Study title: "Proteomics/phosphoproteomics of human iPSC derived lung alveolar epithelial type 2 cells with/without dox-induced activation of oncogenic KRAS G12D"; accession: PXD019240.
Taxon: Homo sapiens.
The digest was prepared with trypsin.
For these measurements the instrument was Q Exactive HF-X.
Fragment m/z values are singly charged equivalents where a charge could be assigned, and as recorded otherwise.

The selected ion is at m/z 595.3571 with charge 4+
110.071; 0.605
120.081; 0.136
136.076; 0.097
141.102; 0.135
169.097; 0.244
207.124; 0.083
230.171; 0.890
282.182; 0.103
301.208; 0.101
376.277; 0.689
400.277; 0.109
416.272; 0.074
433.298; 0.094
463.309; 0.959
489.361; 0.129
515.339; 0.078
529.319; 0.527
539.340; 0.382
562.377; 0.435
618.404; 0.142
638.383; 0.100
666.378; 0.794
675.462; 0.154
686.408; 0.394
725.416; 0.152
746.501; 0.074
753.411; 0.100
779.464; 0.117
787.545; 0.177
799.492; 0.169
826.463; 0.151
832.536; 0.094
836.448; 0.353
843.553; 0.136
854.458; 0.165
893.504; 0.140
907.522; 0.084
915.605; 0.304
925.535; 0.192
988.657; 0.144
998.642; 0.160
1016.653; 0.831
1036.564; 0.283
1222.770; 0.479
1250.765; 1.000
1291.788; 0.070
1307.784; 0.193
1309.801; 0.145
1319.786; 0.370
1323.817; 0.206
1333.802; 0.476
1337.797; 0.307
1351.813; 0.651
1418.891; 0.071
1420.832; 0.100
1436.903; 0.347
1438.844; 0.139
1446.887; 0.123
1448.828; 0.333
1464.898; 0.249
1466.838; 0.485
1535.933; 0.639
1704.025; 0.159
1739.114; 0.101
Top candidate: (+229.16)-SLK(+229.16)QTPHSEIIFYK(+229.16)
P(correct): 99%
Elemental formula: C103[13C]12H183N22[15N]3O28
Calculated monoisotopic mass: 2377.3978 Da
Precursor error: +0.6 ppm
Share of listed intensity explained: 47%
Bond coverage: 10 of 13
Precursor neutral mass: 2377.399 Da
Order not shown by the fragments: S1-K3, P6-H7
Assignments: b7 (1250.77), intact tag (230.17), b5 (1016.65), y1 (376.28), imm H (110.07), b9 (1466.84), a7 (1222.77), y3 (686.41), y2 (539.34), b8-H2O (1319.79), b9-H2O (1448.83), b8 (1337.80), b4 (915.61), b3 (787.55), y4 (799.49), b5-H2O (998.64), b9-NH3 2+ (725.42), a8 (1309.80), a5 (988.66), a9 (1438.84), imm F (120.08), imm Y (136.08)